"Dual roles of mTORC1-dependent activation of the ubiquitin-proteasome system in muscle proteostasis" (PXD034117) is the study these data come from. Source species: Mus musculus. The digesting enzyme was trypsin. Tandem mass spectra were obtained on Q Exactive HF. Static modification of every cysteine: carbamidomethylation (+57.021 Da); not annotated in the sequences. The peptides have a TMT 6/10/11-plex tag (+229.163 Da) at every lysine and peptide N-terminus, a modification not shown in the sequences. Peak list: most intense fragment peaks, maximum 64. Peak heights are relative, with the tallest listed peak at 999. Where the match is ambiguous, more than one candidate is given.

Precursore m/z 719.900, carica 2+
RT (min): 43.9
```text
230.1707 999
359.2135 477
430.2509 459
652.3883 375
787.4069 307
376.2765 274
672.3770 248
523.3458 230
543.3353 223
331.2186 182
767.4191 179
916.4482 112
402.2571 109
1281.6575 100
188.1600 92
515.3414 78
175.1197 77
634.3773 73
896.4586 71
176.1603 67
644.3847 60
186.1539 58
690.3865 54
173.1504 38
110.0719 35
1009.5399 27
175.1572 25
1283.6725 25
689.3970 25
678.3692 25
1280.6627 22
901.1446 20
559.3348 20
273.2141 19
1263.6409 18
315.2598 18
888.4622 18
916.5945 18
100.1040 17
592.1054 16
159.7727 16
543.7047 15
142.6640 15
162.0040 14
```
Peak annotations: 376.28 y1, 523.35 y2, 652.39 y3, 767.42 y4, 896.46 y5, 1009.54 y6, 359.21 b1, 430.25 b2, 543.34 b3, 672.38 b4, 787.41 b5, 916.45 b6, 634.38 y3-H2O, 331.22 a1, 402.26 a2, 515.34 a3, 644.38 a4, 230.17 cleaved tag
Best candidate: EALEN[Deamidated]EFK
Conf.: 0.99
Modified residues: deamidation on N5; Intensity explained: 84%; Bond coverage: 7 of 7; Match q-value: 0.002; Source protein: Glutathione S-transferase omega-1 (Gsto1, O09131); Protein's organism: Mus musculus; Observed mass: 1437.785 Da; Order not shown by the fragments: none